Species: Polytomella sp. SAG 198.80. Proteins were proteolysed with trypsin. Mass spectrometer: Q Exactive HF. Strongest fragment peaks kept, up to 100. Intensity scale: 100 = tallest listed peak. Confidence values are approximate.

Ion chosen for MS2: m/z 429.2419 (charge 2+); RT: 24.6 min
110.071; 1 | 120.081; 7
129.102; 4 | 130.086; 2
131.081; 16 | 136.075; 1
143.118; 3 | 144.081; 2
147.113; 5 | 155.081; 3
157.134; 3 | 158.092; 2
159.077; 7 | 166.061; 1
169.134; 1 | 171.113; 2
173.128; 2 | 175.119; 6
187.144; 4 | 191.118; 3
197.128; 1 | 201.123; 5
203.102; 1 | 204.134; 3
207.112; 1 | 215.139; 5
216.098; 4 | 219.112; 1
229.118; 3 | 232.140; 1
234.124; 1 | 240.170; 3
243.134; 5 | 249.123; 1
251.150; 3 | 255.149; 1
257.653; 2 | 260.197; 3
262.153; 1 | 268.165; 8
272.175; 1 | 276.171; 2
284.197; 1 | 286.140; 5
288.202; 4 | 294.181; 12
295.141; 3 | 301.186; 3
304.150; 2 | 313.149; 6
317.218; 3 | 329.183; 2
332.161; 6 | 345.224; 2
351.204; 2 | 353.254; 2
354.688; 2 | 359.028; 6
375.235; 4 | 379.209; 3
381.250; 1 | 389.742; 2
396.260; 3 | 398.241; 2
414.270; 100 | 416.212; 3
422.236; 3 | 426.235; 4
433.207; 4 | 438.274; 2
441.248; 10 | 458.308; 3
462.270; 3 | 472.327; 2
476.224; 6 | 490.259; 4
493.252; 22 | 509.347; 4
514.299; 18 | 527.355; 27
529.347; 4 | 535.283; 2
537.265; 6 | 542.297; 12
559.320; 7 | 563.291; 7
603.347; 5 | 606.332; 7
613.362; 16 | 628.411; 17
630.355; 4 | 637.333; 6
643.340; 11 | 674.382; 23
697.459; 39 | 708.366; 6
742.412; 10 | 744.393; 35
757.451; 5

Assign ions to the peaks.
120.081 imm(F), 129.102 y1-H2O, 130.086 y1-NH3, 147.113 y1, 187.144 a2, 197.128 b2-H2O, 215.139 b2, 276.171 y2-H2O, 294.181 y2, 441.248 y3, 542.297 y4, 643.340 y5, 744.393 y6

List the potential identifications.
ITTTFFK (99%)

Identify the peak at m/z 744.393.
m/z: 744.393 | Ion: y6 | Description: the last 6 residues (TTTFFK), charge 1+

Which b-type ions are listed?
b2.

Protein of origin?
50S ribosomal protein L17 (PPAR00522_LOCUS12976, A0A7S0V9G9, Polytomella parva), residues 46 to 52.